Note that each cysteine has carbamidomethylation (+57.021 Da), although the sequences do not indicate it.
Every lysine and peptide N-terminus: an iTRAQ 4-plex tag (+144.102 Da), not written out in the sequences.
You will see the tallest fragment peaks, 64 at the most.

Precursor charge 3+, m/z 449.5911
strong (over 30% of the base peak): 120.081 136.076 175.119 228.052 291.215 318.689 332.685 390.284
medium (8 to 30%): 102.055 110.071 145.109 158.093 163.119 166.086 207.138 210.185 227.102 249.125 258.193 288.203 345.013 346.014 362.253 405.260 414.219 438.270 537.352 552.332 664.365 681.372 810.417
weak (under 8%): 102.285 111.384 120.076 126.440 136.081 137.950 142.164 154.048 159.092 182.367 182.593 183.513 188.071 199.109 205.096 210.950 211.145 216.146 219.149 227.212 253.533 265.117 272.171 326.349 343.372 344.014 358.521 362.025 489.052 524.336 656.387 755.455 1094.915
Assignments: 291.215 y1 +K, 390.284 y2 +V, 537.352 y3 +F, 258.193 b1 +I, 405.260 b2 +F, 552.332 b3 +F, 681.372 b4 +E, 810.417 b5 +E, 524.336 a3, 102.055 imm E, 120.081 imm F, 145.109 tag ion
Match: IFFEEFVK
Confidence: confident
Elemental formula: C62[13C]6H99N11[15N]2O15
Mass error: -0.8 ppm
Matched intensity: 38%
Cleavages seen: 7 of 7
Source protein: Myosin-IIIb (Myo3b, Q1EG27)
Protein positions: 985-992
Neutral mass: 1345.751 Da
Residues whose order the peaks leave open: none

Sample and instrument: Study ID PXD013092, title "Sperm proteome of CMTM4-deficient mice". Source organism: Mus musculus. Experimental condition: material: sperm; itraq mix: Cmtm4 knockout and wild type. Digestion of the proteins employed trypsin. Run on Q Exactive.